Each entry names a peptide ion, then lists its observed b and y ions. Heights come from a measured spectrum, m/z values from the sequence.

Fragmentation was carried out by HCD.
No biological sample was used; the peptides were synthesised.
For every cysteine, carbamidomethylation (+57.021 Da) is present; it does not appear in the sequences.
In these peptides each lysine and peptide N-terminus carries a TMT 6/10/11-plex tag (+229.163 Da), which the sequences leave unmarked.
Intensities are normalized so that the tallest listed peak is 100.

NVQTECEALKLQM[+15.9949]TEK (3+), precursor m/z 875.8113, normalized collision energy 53
344.213 100 b1; 376.276 21 y1; 443.282 33 b2; 505.318 20 y2; 571.340 24 b3;
606.366 4 y3; 672.388 6 b4; 801.430 8 b5; 961.461 3 b6; 1090.504 4 b7;
1161.541 2 b8

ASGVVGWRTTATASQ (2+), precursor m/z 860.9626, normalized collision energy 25
147.076 14 y1; 234.108 26 y2; 301.207 45 b1; 305.146 6 y3; 388.239 21 b2;
406.193 9 y4; 445.261 11 b3; 477.230 4 y5; 521.803 17 b8^2; 544.329 38 b4;
572.327 7 b9^2; 622.851 11 b10^2; 643.398 40 b5; 658.370 16 b11^2; 700.419 14 b6;
708.893 35 b12^2; 744.412 63 b13^2; 787.928 100 b14^2; 835.427 9 y8; 886.498 14 b7;
1021.506 5 y9; 1042.599 4 b8; 1078.528 27 y10; 1177.596 26 y11; 1276.664 4 y12;
1315.732 6 b11; 1333.686 12 y13; 1420.718 23 y14; 1487.817 4 b13; 1574.849 6 b14

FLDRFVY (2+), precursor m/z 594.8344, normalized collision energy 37
182.081 12 y1; 281.150 5 y2; 377.239 25 b1; 381.229 59 b4^2; 454.763 20 b5^2;
504.297 13 b6^2; 584.319 92 y4; 605.350 100 b3; 699.346 12 y5; 812.430 24 y6

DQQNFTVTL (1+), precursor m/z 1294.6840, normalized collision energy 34
233.150 2 y2; 345.197 75 b1; 473.256 51 b2; 601.314 62 b3; 715.357 100 b4;
862.426 70 b5; 963.473 75 b6; 1062.542 32 b7; 1163.589 14 b8

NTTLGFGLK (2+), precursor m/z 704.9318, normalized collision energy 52
344.213 100 b1; 376.276 43 y1; 445.261 51 b2; 489.360 6 y2; 546.308 33 b3;
546.381 8 y3; 659.393 8 b4; 693.450 3 y4; 716.414 11 b5; 750.471 4 y5;
863.482 2 b6; 920.504 2 b7